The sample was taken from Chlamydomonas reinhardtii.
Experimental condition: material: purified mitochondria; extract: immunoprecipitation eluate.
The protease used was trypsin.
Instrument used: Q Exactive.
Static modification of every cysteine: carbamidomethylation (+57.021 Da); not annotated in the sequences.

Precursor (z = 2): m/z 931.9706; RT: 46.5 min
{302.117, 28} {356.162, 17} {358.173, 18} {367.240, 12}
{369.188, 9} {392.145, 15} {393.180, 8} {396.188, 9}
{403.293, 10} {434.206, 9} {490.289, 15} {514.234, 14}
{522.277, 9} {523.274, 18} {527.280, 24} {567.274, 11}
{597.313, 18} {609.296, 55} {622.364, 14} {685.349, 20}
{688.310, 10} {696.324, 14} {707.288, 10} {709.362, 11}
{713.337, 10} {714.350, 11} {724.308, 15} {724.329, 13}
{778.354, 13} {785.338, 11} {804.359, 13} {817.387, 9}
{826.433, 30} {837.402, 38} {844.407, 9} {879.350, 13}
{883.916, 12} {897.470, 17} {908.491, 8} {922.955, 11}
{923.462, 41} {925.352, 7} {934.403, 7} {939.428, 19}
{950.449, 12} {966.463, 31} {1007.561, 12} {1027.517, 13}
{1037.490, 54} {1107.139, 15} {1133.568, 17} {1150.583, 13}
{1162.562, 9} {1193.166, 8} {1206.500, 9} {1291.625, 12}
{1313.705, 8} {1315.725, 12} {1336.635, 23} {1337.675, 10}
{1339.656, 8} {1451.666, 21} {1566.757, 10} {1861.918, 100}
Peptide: QAVLDGELAELDSFEAR
How sure: 90%
Chemical formula: C80H127N21O30 | Precursor mass error: +11.2 ppm | Matched intensity: 44% | Backbone bonds with an ion: 9 of 16 | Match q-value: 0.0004 | From protein: Uncharacterized protein (CHLRE_01g009800v5, A8JCZ9) | Position in protein: 402-418 | Organism: Chlamydomonas reinhardtii | Measured neutral mass: 1861.927 Da | Stretches of unproven order: Q1-L4, G6-E7, F14-R17
Peaks accounted for: 358.173 = y3-NH3, 522.277 = y4, 527.280 = b5, 567.274 = b6-NH3, 609.296 = y5, 685.349 = a7, 696.324 = b7-NH3, 707.288 = y6-NH3, 713.337 = b7, 724.329 = y6, 826.433 = b8, 837.402 = y7, 897.470 = b9, 922.955 = prec-H2O++, 923.462 = prec-NH3++, 966.463 = y8, 1037.490 = y9, 1133.568 = y10-NH3, 1150.583 = y10, 1336.635 = y12, 1451.666 = y13